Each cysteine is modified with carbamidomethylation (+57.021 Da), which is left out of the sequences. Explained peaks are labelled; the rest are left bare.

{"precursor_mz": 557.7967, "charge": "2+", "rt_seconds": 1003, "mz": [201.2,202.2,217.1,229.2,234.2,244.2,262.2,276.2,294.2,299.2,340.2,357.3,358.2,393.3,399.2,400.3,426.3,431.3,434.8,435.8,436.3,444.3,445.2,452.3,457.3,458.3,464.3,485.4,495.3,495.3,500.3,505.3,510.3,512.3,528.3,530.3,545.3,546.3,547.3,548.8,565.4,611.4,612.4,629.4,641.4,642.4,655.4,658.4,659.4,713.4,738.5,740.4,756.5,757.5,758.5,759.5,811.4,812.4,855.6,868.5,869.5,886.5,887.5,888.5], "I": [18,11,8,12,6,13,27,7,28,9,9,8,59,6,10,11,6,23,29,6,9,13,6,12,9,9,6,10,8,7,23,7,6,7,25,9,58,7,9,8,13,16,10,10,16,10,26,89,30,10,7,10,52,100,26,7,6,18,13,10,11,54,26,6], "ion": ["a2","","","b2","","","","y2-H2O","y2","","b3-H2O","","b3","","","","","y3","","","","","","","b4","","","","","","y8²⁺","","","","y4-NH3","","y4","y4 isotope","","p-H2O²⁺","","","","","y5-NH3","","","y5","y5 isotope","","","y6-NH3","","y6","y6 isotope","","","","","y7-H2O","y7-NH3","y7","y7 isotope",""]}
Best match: DLEVLNHFK [99%]
Modifications: none | Chemical formula: C51H79N13O15 | Monoisotopic mass: 1113.5819 Da | Mass error: -2.7 ppm | Matched intensity: 58% | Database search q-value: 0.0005 | Species: Saccharomyces cerevisiae | Precursor neutral mass: 1113.579 Da

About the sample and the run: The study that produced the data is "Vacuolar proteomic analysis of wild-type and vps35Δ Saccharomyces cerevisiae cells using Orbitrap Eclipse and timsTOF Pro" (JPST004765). Organism(s): Saccharomyces cerevisiae. Sample conditions: strain: BY4741; material: isolated vacuoles; genotype: vps35 deletion; time: stationary phase. Proteolytic enzyme: trypsin. Expect fragment mass errors of up to 0.5 m/z.